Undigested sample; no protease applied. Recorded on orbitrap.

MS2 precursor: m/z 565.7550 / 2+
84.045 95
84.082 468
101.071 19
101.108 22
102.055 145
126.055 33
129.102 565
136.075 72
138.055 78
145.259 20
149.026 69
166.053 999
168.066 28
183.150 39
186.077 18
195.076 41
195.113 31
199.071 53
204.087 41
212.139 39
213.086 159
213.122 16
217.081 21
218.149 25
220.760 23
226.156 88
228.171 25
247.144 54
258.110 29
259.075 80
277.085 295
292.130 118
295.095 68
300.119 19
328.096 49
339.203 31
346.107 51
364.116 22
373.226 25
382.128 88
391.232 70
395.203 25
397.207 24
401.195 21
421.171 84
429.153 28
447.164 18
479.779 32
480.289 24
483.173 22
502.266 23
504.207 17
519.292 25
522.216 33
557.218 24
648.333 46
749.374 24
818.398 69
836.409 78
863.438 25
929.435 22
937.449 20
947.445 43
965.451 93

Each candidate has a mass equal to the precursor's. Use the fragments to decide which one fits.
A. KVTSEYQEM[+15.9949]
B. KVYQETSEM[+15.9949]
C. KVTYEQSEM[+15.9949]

B, peptide KVYQETSEM[+15.9949]. Compare the matched b and y ions: 5 for A, 11 for B and 7 for C.

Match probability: 99%
Peak identities:
| m/z | ion |
|---|---|
| 166.053 | y1 |
| 84.082 | immonium K-NH3 |
| 277.085 | y2-H2O |
| 102.055 | immonium E |
| 292.130 | internal YQ |
| 84.045 | immonium E-H2O |
| 965.451 | b8 |
| 382.128 | y3 |
| 421.171 | internal YQE |
| 836.409 | b7 |
| 136.075 | immonium Y |
| 391.232 | b3 |
| 818.398 | b7-H2O |
| 295.095 | y2 |
| 199.071 | internal SE-H2O |
| 648.333 | b5 |
| 947.445 | b8-H2O |
| 522.216 | internal YQET |
| 373.226 | b3-H2O |
| 228.171 | b2 |
| 519.292 | b4 |
| 749.374 | b6 |
| 502.266 | b4-NH3 |
| 364.116 | y3-H2O |
| 483.173 | y4 |
| 101.108 | a1 |
| 217.081 | internal SE |
| 101.071 | immonium Q |